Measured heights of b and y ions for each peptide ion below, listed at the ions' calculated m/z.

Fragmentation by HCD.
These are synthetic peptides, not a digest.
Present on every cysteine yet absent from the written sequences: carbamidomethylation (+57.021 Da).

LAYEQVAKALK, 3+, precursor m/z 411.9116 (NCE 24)
147.113	1700 y_1
185.128	1200 b_2
260.197	800 y_2
331.234	200 y_3
379.250	900 y_7^2+
443.771	700 y_8^2+
525.303	5498 y_9^2+
530.366	600 y_5
560.822	10000 y_10^2+
629.434	500 y_6
757.493	800 y_7
886.536	400 y_8
974.531	300 b_9

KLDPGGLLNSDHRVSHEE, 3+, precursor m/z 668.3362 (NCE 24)
242.186	769 b_2
357.213	5386 b_3
447.215	4614 y_7^2+
823.898	10000 y_15^2+
863.953	769 b_16^2+
881.411	3076 y_16^2+
937.953	1538 y_17^2+

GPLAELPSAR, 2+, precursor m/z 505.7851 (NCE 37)
155.081	8501 b_2
175.119	1700 y_1
246.156	200 y_2
268.166	2500 b_3
333.188	300 y_3
339.203	600 b_4
430.241	6401 y_4
468.245	300 b_5
543.325	6401 y_5
672.367	6201 y_6
743.405	10000 y_7
856.489	4299 y_8

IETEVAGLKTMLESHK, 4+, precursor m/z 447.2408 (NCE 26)
147.113	2100 y_1
243.134	3501 b_2
284.172	500 y_2
307.169	300 y_5^2+
344.182	500 b_3
371.204	1700 y_3
381.878	200 y_10^3+
405.557	900 y_11^3+
438.580	200 y_12^3+
473.224	1500 b_4
487.260	1300 y_8^2+
500.246	2200 y_4
515.276	1400 y_14^3+
543.802	600 y_9^2+
558.291	500 y_15^3+
572.313	8198 y_10^2+
607.832	10000 y_11^2+
613.330	2100 y_5
657.366	7100 y_12^2+
708.376	200 b_13^2+
721.887	2200 y_13^2+
744.371	800 y_6
772.411	600 y_14^2+
845.419	2300 y_7
973.514	300 y_8

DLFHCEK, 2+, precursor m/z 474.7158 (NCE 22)
147.113	900 y_1
229.118	4600 b_2
276.155	300 y_2
287.126	400 y_4^2+
360.660	8701 y_5^2+
376.187	800 b_3
417.202	4600 y_6^2+
436.186	2700 y_3
513.246	1000 b_4
573.245	7100 y_4
673.276	300 b_5
720.313	10000 y_5
802.319	1600 b_6

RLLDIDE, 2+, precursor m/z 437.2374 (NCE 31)
148.060	3401 y_1
263.087	1400 y_2
383.277	900 b_3
498.303	10000 b_4
611.388	2000 b_5
726.414	3601 b_6

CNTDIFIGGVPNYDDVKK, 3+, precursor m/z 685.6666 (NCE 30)
147.113	400 y_1
275.081	600 b_2
275.208	200 y_2
374.276	400 y_3
376.129	100 b_3
489.303	100 y_4
489.748	6802 y_8^2+
491.155	800 b_4
539.282	200 y_9^2+
596.304	200 y_11^2+
604.240	900 b_5
604.330	100 y_5
652.846	100 y_12^2+
726.380	200 y_13^2+
751.308	2000 b_6
767.393	800 y_6
864.392	400 b_7
881.436	1000 y_7
890.959	300 y_16^2+
978.489	10000 y_8
1077.503	100 b_10
1134.579	400 y_10
1191.600	1600 y_11
1304.684	100 y_12